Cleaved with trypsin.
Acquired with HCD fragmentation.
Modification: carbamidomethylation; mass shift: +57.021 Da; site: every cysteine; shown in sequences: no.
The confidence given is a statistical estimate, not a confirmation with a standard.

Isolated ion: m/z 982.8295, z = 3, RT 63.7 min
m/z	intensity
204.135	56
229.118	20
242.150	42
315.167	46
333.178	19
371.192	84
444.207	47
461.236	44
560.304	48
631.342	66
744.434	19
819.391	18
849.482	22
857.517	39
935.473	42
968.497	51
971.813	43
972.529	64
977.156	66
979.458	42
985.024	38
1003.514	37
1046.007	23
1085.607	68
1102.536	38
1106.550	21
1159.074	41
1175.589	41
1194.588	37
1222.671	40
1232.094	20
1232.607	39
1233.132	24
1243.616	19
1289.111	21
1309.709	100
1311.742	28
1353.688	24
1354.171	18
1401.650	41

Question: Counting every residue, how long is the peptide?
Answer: The peptide has 26 residues.

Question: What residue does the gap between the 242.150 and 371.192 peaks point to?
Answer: Gap of 129.042 observed, consistent with residue mass 129.043 for glutamate (E).

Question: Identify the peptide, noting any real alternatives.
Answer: [Carbamyl]-VVEINHEDLGHDHVSHLDILAVQEGK
Reliability: 99%

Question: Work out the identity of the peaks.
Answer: y12 = 1309.709, b3 = 371.192, y10 = 1085.607, y6 = 631.342, precursor-NH3 3+ = 977.156, y9 = 972.529, y2 = 204.135, y5 = 560.304, y4-NH3 = 444.207, y3-H2O = 315.167, y4 = 461.236, b8 = 979.458, y25 3+ = 935.473, b2 = 242.150, b12 = 1401.650, y11 = 1222.671, y8 = 857.517, y20 2+ = 1106.550, internal VE = 229.118, y22 2+ = 1232.094, y3 = 333.178, b22 2+ = 1243.616, y7 = 744.434, b14 2+ = 819.391